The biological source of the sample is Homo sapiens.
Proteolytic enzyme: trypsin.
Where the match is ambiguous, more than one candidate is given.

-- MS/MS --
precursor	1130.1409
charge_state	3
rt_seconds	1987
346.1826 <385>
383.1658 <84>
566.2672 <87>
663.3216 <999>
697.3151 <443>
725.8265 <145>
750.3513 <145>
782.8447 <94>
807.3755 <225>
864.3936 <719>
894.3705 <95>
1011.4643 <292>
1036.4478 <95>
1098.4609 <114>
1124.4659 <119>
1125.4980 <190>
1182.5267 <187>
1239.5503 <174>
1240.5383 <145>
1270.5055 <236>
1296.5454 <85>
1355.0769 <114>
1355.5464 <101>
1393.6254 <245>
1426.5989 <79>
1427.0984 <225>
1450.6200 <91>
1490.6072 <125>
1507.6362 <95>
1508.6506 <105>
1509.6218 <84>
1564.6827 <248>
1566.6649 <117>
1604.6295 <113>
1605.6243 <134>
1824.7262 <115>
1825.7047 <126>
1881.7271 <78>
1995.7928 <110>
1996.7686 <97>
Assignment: GGSDGYGSGRGFGDGYNGYGGGPGGGNFGGSPGYGGGR [0.99]
Bond coverage: 20 of 37
Protein match: Heterogeneous nuclear ribonucleoproteins A2/B1 (HNRNPA2B1, P22626)
Location: 229-266
Neutral mass: 3387.401 Da
Order not shown by the fragments: G1-Y6, G7-R10, G11-F12, G13-D14, G15-Y16, G18-Y19, P23-G24, G33-Y34, G35-R38
Matched peaks:
- y7, 663.3216
- y10, 864.3936
- y16++, 697.3151
- y4, 346.1826
- y11, 1011.4643
- y19, 1564.6827
- y16, 1393.6254
- b14, 1270.5055
- y32++ 13C, 1427.0984
- y9, 807.3755
- y12, 1125.4980
- y13, 1182.5267
- y14, 1239.5503
- y8, 750.3513
- y17++, 725.8265
- b17 13C, 1605.6243
- b16, 1490.6072
- parent-NH3+++, 1124.4659
- b19, 1824.7262
- b12, 1098.4609
- b17, 1604.6295
- b22, 1995.7928
- b10, 894.3705
- y19++, 782.8447
- y6, 566.2672
- int(PGGGN), 383.1658
- y32++, 1426.5989
- b20, 1881.7271